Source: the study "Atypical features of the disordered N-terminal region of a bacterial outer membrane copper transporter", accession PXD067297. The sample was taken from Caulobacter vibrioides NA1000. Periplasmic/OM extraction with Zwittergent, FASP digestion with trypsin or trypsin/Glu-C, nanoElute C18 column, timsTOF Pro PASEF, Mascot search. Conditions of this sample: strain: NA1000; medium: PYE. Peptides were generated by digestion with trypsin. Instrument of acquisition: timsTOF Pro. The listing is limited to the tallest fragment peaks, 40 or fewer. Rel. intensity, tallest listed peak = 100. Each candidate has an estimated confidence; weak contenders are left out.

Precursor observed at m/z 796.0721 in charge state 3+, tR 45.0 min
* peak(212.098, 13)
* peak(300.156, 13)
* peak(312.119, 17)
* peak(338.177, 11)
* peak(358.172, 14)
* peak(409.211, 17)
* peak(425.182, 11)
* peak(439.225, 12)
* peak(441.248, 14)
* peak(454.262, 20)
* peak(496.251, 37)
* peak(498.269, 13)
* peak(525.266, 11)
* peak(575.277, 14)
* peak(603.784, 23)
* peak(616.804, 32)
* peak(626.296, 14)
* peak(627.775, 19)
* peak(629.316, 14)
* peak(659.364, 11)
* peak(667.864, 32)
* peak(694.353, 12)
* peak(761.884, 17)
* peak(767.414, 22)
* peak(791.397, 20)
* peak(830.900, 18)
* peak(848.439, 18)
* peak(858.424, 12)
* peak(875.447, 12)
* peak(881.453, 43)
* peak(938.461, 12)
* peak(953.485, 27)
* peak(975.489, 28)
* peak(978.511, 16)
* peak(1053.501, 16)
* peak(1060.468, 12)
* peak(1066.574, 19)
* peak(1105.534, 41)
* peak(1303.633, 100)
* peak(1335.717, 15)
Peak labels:
338.177  y2 +YR
409.211  y3 +A
496.251  y4 +S
767.414  y7 +GTL
881.453  y8 +N
667.864  y13^2
938.461  b9
575.277  b11^2 +NP
616.804  b12-18^2
1303.633  b13-18
Best match: [Gln->pyro-Glu]-QGKEDNVLANPTALANGTLSAYR 0.90
Mods: cyclisation to pyroglutamate on the N-terminus | Elemental formula: C102H164N30O36 | Calculated monoisotopic mass: 2385.1925 Da | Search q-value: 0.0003 | Protein match: TonB-dependent receptor (CCNA_03023, A0A0H3CAJ6) | Precursor neutral mass: 2385.194 Da | Stretches of unproven order: Q1-A9, T12-A15, G17-L19, Y22-R23